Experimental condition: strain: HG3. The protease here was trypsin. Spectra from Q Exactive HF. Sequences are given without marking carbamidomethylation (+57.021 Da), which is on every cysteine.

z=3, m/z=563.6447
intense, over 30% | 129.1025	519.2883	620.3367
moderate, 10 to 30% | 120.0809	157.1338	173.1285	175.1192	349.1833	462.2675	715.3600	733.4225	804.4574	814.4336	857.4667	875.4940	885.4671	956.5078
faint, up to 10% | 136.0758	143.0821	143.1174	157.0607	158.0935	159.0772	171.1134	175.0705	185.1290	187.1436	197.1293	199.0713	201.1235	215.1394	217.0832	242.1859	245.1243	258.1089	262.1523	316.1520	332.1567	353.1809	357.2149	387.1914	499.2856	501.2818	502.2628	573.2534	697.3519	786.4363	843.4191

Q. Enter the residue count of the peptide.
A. Peptide length = 17 residues.

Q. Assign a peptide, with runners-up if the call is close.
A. LKDAASEVAALTGLSSR
Estimated confidence: 95%

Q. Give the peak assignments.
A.
mz,ion
143.0821,internal AA
143.1174,internal VA-CO
157.0607,internal SS-H2O
157.1338,internal AL-CO
158.0935,y1-NH3
159.0772,internal AS
171.1134,internal VA
173.1285,internal LS-CO
175.0705,internal SS
175.1192,y1
185.1290,internal AL
187.1436,internal LT-CO
197.1293,internal LT-H2O
199.0713,internal SE-H2O
201.1235,internal LS
215.1394,internal LT
217.0832,internal SE
242.1859,b2
245.1243,y2-NH3
258.1089,internal DAA
262.1523,y2
316.1520,internal SEV
332.1567,y3-NH3
349.1833,y3
357.2149,b3
462.2675,y4
499.2856,b5
501.2818,y5-H2O
502.2628,y5-NH3
519.2883,y5
620.3367,y6
697.3519,b7-H2O
715.3600,b7
733.4225,y7
786.4363,a8
804.4574,y8
814.4336,b8
875.4940,y9
885.4671,b9
956.5078,b10

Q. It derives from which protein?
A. Ribosomal RNA small subunit methyltransferase I (rsmI, A0AAJ5SGU0, Microbacterium maritypicum), residues 245 to 261.